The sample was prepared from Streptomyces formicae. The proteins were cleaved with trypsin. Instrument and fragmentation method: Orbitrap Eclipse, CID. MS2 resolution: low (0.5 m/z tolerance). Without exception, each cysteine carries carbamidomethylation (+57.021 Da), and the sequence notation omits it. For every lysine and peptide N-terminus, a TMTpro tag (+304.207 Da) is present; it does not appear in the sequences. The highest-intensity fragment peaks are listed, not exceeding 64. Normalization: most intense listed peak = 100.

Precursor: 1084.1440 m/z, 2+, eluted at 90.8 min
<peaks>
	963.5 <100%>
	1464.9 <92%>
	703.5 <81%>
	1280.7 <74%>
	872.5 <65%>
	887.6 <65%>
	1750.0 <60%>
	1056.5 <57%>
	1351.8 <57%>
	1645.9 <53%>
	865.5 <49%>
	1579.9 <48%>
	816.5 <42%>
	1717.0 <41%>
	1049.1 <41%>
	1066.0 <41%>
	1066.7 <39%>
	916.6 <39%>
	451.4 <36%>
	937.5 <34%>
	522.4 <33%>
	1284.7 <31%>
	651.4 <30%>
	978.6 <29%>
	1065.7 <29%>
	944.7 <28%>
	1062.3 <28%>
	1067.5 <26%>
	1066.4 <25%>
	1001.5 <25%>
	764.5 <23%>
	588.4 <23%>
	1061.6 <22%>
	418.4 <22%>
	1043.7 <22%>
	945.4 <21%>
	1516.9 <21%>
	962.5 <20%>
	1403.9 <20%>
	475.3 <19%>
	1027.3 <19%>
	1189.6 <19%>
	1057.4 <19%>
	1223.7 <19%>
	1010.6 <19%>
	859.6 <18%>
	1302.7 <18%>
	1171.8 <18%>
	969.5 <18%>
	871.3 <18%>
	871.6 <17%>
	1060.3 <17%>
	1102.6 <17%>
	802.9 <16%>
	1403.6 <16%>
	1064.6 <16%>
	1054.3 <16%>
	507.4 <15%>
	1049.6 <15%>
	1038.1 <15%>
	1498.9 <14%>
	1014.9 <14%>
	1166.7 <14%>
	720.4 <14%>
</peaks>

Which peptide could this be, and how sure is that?
LGIDLAGGTSITLEAK
Probability correct: 0.99
Competing matches: nothing close

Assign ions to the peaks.
418.4: b1
451.4: y1
475.3: b2
522.4: y2
588.4: b3
651.4: y3
703.5: b4
764.5: y4
816.5: b5
859.6: a6
865.5: y5
887.6: b6
916.6: a7
944.7: b7
978.6: y6
1001.5: b8
1065.7: y7
1102.6: b9
1166.7: y8
1171.8: b10-H2O
1189.6: b10
1223.7: y9
1280.7: y10
1302.7: b11
1351.8: y11
1403.9: b12
1464.9: y12
1498.9: b13-H2O
1516.9: b13
1579.9: y13
1645.9: b14
1717.0: b15
1750.0: y15